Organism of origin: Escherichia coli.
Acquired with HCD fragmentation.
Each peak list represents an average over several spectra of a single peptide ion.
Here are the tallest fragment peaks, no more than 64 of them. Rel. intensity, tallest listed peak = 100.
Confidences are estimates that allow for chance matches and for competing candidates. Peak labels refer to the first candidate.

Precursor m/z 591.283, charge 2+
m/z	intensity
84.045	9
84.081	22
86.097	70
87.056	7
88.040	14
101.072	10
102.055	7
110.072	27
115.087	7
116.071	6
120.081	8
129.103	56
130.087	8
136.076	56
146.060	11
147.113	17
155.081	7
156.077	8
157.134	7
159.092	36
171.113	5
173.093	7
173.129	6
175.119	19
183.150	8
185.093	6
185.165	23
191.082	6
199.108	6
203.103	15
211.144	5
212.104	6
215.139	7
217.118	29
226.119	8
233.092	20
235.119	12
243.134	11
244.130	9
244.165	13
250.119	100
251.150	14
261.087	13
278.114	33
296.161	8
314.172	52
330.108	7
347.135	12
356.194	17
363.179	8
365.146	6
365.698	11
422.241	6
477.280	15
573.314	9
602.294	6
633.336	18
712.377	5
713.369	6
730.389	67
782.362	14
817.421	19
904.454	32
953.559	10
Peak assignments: 250.119: a2, 730.389: y7, 136.076: Imm-Y, 129.103: y1-H2O, 278.114: b2, 904.454: y9, 84.081: Imm-K-NH3, 817.421: y8, 633.336: y6, 147.113: y1, 261.087: b2-NH3, 347.135: b3-H2O, 365.698: y7^2, 130.087: y1-NH3, 120.081: Imm-F, 87.056: a1, 365.146: b3, 422.241: y4, 713.369: y7-NH3
Ranked matches:
1. NYSSPPNFGAK (prob. 0.99)
PTMs: none
Share of listed intensity explained: 45%
Bond coverage: 6 of 10
Residues whose order the peaks leave open: N1-Y2, P6-N7, F8-A10